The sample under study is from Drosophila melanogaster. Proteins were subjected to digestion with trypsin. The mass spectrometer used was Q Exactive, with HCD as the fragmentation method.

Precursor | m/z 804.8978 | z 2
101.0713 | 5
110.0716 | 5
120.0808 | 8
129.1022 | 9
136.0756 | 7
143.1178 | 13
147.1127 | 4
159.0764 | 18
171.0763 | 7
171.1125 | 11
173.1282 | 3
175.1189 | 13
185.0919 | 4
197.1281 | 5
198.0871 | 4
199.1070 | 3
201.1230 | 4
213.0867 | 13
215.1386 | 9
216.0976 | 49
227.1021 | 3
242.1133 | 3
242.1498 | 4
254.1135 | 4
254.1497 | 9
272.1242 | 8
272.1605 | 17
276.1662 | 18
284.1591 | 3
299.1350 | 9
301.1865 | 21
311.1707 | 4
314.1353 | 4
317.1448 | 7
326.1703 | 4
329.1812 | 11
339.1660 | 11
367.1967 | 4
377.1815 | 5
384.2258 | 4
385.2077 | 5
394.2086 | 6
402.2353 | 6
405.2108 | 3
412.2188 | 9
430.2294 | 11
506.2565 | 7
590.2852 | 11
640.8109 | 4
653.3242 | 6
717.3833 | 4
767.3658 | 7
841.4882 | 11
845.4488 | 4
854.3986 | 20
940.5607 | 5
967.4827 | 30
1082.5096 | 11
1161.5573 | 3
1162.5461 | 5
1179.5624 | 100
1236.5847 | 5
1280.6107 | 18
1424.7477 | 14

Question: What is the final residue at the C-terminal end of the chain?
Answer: R, arginine.

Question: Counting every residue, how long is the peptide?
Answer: A total of 15 residues.

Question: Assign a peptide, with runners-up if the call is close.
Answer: SAGLTPDLSNFTETR (firm)

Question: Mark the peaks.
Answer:
1179.56,y10
216.10,b3
967.48,y8
301.19,a4
854.40,y7
1280.61,y11
276.17,y2
159.08,b2
272.16,int. GLT
175.12,y1
143.12,int. GL-CO
213.09,int. PD
1082.51,y9
430.23,b5
590.29,y10(2+)
329.18,b4
171.11,int. GL
412.22,b5-H2O
254.15,int. GLT-H2O
215.14,int. LT
120.08,imm(F)
767.37,y6
506.26,y4
402.24,a5
653.32,y5
1162.55,y10-NH3
197.13,int. LT-H2O
311.17,b4-H2O
326.17,int. PDL
198.09,b3-H2O
242.15,int. AGL
640.81,y11(2+)
314.14,int. TPD
201.12,int. LS
185.09,int. PD-CO
173.13,int. LS-CO
199.11,int. TP
405.21,y3
1161.56,y10-H2O